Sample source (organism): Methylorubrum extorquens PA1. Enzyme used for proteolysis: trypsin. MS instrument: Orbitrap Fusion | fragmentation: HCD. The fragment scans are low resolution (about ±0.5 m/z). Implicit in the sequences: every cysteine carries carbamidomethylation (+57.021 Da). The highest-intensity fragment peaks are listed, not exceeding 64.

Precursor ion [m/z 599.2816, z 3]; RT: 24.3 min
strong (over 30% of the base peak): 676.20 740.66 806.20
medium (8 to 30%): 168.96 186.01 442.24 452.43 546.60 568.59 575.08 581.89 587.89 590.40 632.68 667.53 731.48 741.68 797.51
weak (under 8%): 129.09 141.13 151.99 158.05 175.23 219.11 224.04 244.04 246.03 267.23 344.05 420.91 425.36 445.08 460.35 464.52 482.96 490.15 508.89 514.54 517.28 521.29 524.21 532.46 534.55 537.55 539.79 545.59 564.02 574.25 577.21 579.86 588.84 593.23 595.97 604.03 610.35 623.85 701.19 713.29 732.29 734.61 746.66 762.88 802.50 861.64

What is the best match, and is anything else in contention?
GQMESGAAHYQTFGRR, 99%

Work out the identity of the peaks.
b(2)-NH3: 168.96
y(1): 175.23
b(2): 186.01
y(9)(2+): 568.59
b(6): 590.40
y(10)(2+): 604.03
y(11)(2+): 632.68
y(12)(2+): 676.20
y(13)-H2O(2+): 731.48
y(13)(2+): 740.66
y(14)(2+): 806.20

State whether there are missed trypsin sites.
Uncut after R15; total 1.

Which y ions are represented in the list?
y1, y9, y10, y11, y12, y13 and y14.

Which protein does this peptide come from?
Uncharacterized protein (KEC54_26365, A0AAX3WGP2), residues 85 to 100 (other genes whose proteins hold it: 1).

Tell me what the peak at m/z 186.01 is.
The signal at m/z 186.01 is annotated b(2): the first 2 residues (GQ), charge 1+.